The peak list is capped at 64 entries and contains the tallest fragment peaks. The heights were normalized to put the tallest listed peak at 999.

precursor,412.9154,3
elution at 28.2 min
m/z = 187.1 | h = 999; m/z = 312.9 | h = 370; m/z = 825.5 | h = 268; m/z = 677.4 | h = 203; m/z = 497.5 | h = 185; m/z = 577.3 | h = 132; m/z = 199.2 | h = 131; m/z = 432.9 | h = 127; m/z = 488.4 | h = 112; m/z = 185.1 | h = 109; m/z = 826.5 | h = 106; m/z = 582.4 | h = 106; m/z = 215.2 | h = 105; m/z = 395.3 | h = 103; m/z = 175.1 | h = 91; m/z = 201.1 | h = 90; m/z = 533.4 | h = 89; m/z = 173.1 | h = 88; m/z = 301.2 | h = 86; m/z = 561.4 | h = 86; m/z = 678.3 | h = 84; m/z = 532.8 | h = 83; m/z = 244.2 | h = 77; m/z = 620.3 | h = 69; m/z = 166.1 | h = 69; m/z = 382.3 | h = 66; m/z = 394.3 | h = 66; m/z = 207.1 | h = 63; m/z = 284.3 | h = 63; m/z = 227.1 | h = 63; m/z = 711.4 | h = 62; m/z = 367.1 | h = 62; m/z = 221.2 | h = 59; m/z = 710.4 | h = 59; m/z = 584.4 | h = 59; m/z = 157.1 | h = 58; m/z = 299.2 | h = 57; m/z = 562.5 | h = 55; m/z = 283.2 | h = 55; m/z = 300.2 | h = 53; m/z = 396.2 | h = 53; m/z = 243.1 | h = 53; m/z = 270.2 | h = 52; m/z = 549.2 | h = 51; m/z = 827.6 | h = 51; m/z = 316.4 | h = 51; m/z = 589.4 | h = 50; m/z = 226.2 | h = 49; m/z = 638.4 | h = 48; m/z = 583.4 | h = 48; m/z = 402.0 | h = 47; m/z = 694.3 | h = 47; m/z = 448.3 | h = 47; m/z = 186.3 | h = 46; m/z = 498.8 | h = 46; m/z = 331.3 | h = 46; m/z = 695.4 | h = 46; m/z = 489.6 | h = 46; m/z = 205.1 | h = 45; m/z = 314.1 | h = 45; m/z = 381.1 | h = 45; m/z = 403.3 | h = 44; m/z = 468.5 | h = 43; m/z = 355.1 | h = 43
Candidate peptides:
#1 LGLKPELNQPK | very strong, 98%
Modifications: none
Monoisotopic mass: 1235.7238 Da
Precursor mass error: +0.5 ppm
Explained intensity: 40%
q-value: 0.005
Explained peaks:
| m/z | ion |
|---|---|
| 187.1 | y3 2+ |
| 312.9 | y8-H2O 3+ or y8-NH3 3+ |
| 825.5 | y7 |
| 497.5 | b9 2+ |
| 488.4 | b9-H2O 2+ |
| 826.5 | y7 13C |
| 395.3 | b4-NH3 |
| 244.2 | y2 |
| 394.3 | b4-H2O |
| 284.3 | b3 |
| 638.4 | b6 |

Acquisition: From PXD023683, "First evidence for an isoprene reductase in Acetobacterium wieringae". Sample details: organism: enrichment culture (Acetobacterium wieringae and Comamonas sp.); material: cells; medium: H2/bicarbonate minimal medium; treatment: isoprene; time: 10 days. The peptides come from proteins digested with trypsin. Instrument = Orbitrap Fusion Lumos; fragmentation = HCD. The fragment scans are low resolution (about ±0.5 m/z).